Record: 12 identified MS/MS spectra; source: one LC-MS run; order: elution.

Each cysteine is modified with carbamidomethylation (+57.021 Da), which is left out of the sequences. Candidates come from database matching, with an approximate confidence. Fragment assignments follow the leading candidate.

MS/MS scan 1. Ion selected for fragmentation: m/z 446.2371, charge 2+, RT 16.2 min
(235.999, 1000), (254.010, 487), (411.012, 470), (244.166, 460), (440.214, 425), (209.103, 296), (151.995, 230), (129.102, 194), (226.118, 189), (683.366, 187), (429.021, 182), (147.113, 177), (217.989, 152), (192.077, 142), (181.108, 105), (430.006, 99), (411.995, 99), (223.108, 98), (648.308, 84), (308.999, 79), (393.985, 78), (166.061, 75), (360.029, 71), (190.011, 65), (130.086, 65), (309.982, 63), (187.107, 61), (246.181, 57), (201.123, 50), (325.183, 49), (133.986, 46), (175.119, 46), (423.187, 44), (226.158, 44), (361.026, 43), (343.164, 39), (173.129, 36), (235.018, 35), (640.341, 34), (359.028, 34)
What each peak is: y1 (147.113), y2 (244.166), y6 (683.366), b2 (209.103), b6 (648.308), y1-H2O (129.102), y1-NH3 (130.086), a2 (181.108), QVD internal (343.164), PQVD internal (440.214)
Proposed sequence: AHPQVDPK [high, 90%]
Calculated mass: 890.4610 Da | Intensity explained: 33% | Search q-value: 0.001 | Measured neutral mass: 890.460 Da

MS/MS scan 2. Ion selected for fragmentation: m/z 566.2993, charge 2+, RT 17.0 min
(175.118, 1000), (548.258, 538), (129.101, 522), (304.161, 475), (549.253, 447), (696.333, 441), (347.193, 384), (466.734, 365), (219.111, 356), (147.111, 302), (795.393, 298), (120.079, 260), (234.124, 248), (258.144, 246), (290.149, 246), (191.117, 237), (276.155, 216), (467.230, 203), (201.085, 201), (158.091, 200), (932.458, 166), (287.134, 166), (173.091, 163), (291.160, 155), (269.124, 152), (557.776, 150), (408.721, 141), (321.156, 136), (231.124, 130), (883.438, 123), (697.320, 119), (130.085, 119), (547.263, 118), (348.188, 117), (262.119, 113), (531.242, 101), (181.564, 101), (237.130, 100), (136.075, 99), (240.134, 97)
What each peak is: y1 (175.118), y6 (696.333), y7 (795.393), y8 (932.458), y8^2 (466.734), y1-NH3 (158.091), b5-H2O^2 (291.160), precursor-NH3^2 (557.776), imm. Y (136.075)
Proposed sequence: AKHVYSEAAR [high, 90%]
Calculated mass: 1130.5833 Da | Intensity explained: 29% | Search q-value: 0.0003 | Measured neutral mass: 1130.584 Da

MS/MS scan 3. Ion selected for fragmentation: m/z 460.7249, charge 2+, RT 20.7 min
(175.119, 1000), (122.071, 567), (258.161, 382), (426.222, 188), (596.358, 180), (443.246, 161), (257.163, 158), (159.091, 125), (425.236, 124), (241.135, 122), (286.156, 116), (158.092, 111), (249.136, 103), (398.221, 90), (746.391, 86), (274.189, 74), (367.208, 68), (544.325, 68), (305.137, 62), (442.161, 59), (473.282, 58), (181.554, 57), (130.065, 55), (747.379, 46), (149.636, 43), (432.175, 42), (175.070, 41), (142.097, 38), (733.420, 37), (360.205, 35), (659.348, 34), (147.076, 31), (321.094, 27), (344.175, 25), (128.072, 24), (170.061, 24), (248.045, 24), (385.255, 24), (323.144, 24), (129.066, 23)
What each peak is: y1 (175.119), y3 (360.205), y4 (473.282), y5 (544.325), y6 (659.348), y7 (746.391), b2 (175.070), y1-NH3 (158.092), a2 (147.076)
Proposed sequence: SSSDALQGR [very high, 98%]
Calculated mass: 919.4359 Da | Intensity explained: 32% | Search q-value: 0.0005 | Measured neutral mass: 919.435 Da

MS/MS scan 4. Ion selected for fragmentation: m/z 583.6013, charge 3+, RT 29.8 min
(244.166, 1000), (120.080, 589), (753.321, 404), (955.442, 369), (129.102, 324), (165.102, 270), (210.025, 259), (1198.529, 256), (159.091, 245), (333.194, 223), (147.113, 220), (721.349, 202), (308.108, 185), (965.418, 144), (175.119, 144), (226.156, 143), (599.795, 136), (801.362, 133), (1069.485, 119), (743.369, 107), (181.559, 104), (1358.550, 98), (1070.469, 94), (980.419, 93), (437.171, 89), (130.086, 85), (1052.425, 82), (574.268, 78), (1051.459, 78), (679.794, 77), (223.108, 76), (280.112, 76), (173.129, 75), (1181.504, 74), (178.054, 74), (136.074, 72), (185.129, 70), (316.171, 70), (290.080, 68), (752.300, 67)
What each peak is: y1 (147.113), y2 (244.166), y12^2 (721.349), y13^2 (801.362), b2 (308.108), b12^2 (753.321), y1-H2O (129.102), y1-NH3 (130.086), y2-H2O (226.156), a2 (280.112), CE internal (290.080), imm. F (120.080)
Proposed sequence: FCENPDEVKRDDPK [high, 90%]
Calculated mass: 1747.7835 Da | Intensity explained: 48% | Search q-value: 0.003 | Measured neutral mass: 1747.782 Da

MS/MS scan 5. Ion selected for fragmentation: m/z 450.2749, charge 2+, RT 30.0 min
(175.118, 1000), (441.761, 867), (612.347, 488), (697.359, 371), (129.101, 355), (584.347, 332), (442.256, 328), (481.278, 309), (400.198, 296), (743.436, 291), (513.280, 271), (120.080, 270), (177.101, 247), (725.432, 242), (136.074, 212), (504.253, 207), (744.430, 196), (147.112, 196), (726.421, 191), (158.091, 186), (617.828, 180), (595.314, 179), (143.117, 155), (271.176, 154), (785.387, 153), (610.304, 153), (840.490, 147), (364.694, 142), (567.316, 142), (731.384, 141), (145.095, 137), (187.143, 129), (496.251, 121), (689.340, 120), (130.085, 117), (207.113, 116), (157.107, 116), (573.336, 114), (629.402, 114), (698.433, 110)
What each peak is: y1 (175.118), y5 (629.402), y6 (743.436), b3 (400.198), b4 (513.280), b5 (612.347), b6 (725.432), y1-H2O (157.107), y1-NH3 (158.091), y2-NH3 (271.176), y6-NH3 (726.421), b4-NH3 (496.251), b5-NH3 (595.314), precursor-NH3^2 (441.761)
Proposed sequence: RNELVIR [very high, 99%]
Calculated mass: 898.5348 Da | Intensity explained: 47% | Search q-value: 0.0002 | Measured neutral mass: 898.535 Da

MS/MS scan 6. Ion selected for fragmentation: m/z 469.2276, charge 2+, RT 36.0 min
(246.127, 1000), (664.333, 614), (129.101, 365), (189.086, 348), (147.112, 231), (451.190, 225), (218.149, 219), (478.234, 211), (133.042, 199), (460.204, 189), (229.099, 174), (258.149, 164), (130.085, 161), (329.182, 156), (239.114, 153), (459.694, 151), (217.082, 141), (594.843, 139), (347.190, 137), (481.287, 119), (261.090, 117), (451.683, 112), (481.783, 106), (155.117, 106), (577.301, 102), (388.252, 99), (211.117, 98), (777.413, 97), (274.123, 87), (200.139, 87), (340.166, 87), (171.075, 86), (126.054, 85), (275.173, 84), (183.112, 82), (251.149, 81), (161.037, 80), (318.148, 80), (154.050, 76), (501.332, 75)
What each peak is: y1 (147.112), y2 (218.149), y3 (347.190), y4 (478.234), y5 (577.301), y6 (664.333), y7 (777.413), b2 (274.123), y1-H2O (129.101), y1-NH3 (130.085), y2-H2O (200.139), y3-H2O (329.182), a1 (133.042), a2 (246.127), ME internal (261.090), SVM internal (318.148)
Proposed sequence: CLSVMEAK [very high, 99%]
Calculated mass: 936.4409 Da | Intensity explained: 56% | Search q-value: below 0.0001 | Measured neutral mass: 936.441 Da

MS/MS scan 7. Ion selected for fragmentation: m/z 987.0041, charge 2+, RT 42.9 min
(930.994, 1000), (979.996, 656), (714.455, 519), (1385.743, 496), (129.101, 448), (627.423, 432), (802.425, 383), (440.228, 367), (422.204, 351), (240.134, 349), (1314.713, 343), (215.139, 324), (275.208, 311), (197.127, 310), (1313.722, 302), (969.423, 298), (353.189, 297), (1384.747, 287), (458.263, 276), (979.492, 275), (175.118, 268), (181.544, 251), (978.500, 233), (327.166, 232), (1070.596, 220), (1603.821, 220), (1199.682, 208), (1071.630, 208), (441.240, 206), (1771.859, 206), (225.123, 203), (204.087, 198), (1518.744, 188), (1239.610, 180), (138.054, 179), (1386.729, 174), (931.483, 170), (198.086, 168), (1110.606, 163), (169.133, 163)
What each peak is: y2 (275.208), y6 (627.423), y7 (714.455), y12 (1313.722), y13 (1384.747), y1-H2O (129.101), b2-H2O (225.123), b3-H2O (353.189), a2 (215.139), precursor-NH3^2 (978.500), PAA internal (240.134), SPAA internal (327.166)
Proposed sequence: ELQSMADQEQVSPAAIKK [high, 90%]
Calculated mass: 1971.9935 Da | Intensity explained: 33% | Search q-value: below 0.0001 | Measured neutral mass: 1971.994 Da

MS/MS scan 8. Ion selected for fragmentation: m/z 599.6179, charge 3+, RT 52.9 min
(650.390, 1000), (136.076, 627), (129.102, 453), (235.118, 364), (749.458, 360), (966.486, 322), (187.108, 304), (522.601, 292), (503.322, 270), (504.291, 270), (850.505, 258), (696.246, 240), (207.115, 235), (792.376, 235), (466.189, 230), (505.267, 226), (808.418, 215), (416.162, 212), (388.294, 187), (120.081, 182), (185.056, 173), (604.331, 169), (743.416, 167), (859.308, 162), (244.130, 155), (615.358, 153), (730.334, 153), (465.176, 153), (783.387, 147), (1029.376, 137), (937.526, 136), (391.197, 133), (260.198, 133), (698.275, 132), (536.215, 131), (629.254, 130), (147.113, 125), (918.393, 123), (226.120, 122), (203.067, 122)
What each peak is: y1 (147.113), y2 (260.198), y3 (388.294), y4 (503.322), y5 (650.390), y6 (749.458), y7 (850.505), y8 (937.526), y13^2 (783.387), y13^3 (522.601), b4 (465.176), b5 (536.215), b6 (696.246), b7 (859.308), y1-H2O (129.102), b9-H2O (1029.376), a2 (203.067), DK internal (244.130), FDK internal (391.197), PHAC internal (466.189), PHACY internal (629.254), imm. F (120.081), imm. Y (136.076)
Proposed sequence: DDPHACYSTVFDKLK at M+1 [high, 90%]
Calculated mass: 1794.8247 Da | Intensity explained: 62% | Measured neutral mass: 1795.832 Da (M+1 peak)

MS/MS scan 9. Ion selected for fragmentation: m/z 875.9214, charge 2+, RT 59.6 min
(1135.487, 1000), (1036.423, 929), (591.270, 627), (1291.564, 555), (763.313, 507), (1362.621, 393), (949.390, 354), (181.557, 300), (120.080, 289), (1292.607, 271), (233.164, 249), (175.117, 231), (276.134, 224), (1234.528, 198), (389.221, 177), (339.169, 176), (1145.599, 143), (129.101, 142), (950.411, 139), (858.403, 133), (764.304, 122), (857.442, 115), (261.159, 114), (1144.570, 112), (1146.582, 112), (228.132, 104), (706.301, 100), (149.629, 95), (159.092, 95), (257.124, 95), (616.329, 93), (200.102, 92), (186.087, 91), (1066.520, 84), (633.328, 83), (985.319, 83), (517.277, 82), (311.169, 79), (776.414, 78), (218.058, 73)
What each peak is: y1 (175.117), y5 (591.270), y6 (706.301), y7 (763.313), y8 (949.390), y9 (1036.423), y10 (1135.487), y12 (1291.564), y13 (1362.621), b2 (261.159), b3 (389.221), b5 (517.277), a2 (233.164), QA internal (200.102), GC internal (218.058), AGV internal (228.132), QAG internal (257.124), FQ internal (276.134), imm. F (120.080), imm. W (159.092)
Proposed sequence: IFQAGVVSWGDGCAQR [very high, 99%]
Calculated mass: 1749.8257 Da | Intensity explained: 70% | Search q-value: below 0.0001 | Measured neutral mass: 1749.828 Da

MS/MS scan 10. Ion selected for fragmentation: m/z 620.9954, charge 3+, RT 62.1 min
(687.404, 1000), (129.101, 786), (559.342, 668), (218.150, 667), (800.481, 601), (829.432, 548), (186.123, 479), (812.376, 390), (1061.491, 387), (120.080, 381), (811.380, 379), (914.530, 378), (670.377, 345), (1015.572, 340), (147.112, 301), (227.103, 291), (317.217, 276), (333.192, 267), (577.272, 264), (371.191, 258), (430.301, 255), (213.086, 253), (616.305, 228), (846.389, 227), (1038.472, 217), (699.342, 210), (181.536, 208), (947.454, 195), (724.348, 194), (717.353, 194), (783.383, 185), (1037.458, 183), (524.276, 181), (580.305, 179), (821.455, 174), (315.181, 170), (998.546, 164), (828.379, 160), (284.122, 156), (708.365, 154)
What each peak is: y1 (147.112), y2 (218.150), y5 (559.342), y6 (687.404), y7 (800.481), y9 (1015.572), b9 (1061.491), y1-H2O (129.101), y6-NH3 (670.377), y9-NH3 (998.546)
Proposed sequence: IIMELDMQSIQDIIAK [high, 90%]
Calculated mass: 1859.9737 Da | Intensity explained: 41% | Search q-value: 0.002 | Measured neutral mass: 1859.964 Da
Likely also present: RFGSEFSPELQASFQK/3 at m/z 619.98, with b5 (577.272), y5 (580.305), y6 (708.365), b9 (1037.458)

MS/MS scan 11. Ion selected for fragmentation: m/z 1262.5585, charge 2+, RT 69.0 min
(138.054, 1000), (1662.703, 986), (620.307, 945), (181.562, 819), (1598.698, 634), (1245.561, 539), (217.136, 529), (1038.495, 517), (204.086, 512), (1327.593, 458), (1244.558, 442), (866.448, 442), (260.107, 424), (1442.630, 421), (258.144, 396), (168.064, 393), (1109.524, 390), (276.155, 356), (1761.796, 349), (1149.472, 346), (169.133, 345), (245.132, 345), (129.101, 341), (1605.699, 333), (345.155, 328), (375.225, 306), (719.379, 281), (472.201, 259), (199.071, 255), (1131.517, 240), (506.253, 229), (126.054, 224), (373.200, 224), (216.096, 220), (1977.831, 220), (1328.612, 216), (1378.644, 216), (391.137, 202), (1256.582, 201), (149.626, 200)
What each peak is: y2 (276.155), y3 (375.225), y5 (620.307), y6 (719.379), y7 (866.448), y9 (1038.495), y10 (1109.524), y11 (1256.582), y12 (1327.593), y13 (1442.630), y14 (1605.699), y15 (1662.703), y16 (1761.796), y18 (1977.831), b2 (245.132), y1-H2O (129.101), y2-H2O (258.144), a2 (217.136), MQ internal (260.107)
Proposed sequence: IMQSSSEVGYDAM[Oxidation]AGDFVNMVEK [very high, 99%]
Calculated mass: 2523.0968 Da | Intensity explained: 51% | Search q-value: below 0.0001 | Measured neutral mass: 2523.102 Da

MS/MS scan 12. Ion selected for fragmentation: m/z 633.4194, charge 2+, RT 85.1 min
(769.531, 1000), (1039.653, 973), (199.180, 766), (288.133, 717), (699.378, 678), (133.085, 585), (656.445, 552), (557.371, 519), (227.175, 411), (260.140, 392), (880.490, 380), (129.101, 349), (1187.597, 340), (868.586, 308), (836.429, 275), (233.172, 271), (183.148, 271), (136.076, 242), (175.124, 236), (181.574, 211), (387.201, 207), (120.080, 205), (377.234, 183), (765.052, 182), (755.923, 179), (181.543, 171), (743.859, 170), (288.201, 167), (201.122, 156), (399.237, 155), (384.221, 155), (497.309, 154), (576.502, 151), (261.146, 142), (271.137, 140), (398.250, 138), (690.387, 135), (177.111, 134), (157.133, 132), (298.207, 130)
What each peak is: y5 (557.371), y6 (656.445), y7 (769.531), y8 (868.586), y10 (1039.653), b2 (227.175), b5 (497.309), a2 (199.180), GNV internal (271.137), LGNV internal (384.221)
Proposed sequence: LLGNVLVVVLAR [high, 90%]
Calculated mass: 1264.8231 Da | Intensity explained: 39% | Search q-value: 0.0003 | Measured neutral mass: 1264.824 Da

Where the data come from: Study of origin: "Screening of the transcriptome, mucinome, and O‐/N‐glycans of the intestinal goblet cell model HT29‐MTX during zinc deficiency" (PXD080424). The biological material was derived from Homo sapiens. The proteins had been digested by trypsin. The fragmentation method was HCD, and the measurements were made on Orbitrap Eclipse.